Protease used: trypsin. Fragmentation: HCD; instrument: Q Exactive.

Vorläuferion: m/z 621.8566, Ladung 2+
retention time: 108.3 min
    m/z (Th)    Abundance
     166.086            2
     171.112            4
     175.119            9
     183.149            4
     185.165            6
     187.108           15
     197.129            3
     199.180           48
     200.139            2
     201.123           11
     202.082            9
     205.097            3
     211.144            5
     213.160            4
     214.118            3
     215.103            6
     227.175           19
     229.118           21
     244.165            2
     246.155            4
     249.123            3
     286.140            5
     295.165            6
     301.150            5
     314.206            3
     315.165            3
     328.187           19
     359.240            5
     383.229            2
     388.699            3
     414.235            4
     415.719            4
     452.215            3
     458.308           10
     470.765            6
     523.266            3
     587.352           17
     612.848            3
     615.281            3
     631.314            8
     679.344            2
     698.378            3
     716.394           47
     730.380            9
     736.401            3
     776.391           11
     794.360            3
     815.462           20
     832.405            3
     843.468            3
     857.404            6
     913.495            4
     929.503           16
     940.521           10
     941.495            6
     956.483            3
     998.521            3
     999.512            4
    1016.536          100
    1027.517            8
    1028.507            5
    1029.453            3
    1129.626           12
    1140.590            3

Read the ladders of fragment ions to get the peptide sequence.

The precursor at m/z 621.8566, charge 2+, has a neutral mass of 1241.699 Da.

Stepping through the y ions from the C-terminus, beginning from water plus a proton (19.018):
y1 175.119: +156.101 = R
y2 246.155: +71.036 = A
y3 359.240: +113.085 = L/I
y4 458.308: +99.068 = V
y5 587.352: +129.044 = E
y6 716.394: +129.042 = E
y7 815.462: +99.068 = V
y8 929.503: +114.041 = N
y9 1016.536: +87.033 = S
y10 1129.626: +113.090 = L/I
MH+ - last y ion: 113.08 = L/I

b series, N-terminal residue first, counted from a proton (1.007):
b2 227.175: +226.168 = a gap consistent with L/I + L/I
b3 314.206: +87.031 = S

Peptide match ILSNVEEVLAR; calc. mass 1241.698 Da. The ladders do not distinguish L from I.

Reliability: 0.99
Peak annotations:
| m/z | ion |
|---|---|
| 175.119 | y1 |
| 185.165 | int. VL-CO |
| 199.180 | a2 |
| 201.123 | int. LS |
| 202.082 | int. SN |
| 213.160 | int. VL |
| 214.118 | int. NV |
| 227.175 | b2 |
| 229.118 | int. VE |
| 246.155 | y2 |
| 301.150 | int. SNV |
| 314.206 | b3 |
| 315.165 | int. LSN |
| 359.240 | y3 |
| 414.235 | int. LSNV |
| 458.308 | y4 |
| 587.352 | y5 |
| 612.848 | p-H2O(2+) |
| 698.378 | y6-H2O |
| 716.394 | y6 |
| 815.462 | y7 |
| 929.503 | y8 |
| 998.521 | y9-H2O |
| 999.512 | y9-NH3 |
| 1016.536 | y9 |
| 1129.626 | y10 |
Probable co-eluting peptide: FGVPLVGVNEGR, charge 2, m/z 622.34; its peaks: b2 205.097, y6 631.314, y7 730.380, y8 843.468, y9 940.521